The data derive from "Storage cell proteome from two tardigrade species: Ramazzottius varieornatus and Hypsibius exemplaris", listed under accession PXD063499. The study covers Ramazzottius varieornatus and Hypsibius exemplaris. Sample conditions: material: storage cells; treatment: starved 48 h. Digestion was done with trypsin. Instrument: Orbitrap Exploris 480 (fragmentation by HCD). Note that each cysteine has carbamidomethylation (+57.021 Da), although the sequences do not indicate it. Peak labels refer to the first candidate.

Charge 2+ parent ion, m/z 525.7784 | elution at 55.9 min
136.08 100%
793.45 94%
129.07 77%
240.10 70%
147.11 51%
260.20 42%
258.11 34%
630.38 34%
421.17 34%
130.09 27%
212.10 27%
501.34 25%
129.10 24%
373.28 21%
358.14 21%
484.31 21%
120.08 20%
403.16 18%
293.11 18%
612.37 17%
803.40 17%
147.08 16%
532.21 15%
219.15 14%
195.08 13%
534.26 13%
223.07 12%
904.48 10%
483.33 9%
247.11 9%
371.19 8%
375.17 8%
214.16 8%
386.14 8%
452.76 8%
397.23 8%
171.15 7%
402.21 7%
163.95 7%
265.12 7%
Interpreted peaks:
ion	m/z
y1-H2O	129.10
y1-NH3	130.09
imm Y	136.08
y1	147.11
b2-H2O	240.10
b2	258.11
y2	260.20
internal YE-CO	265.12
internal YE	293.11
internal EQI	371.19
y3	373.28
y6++	397.23
b3-H2O	403.16
b3	421.17
y4-H2O	483.33
y4-NH3	484.31
y4	501.34
b4-H2O	532.21
internal YEQI	534.26
y5-H2O	612.37
y5	630.38
y6	793.45
y7-NH3	904.48
Proposed sequence: EQYEQILK
Estimated confidence: firm, 99%
Lower-ranked matches: n/a
Mods: none
Precursor mass error: +2.8 ppm
Bonds covered: 6 of 7
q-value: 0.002
Protein's organism: Hypsibius exemplaris
Stretches of unproven order: E1-Q2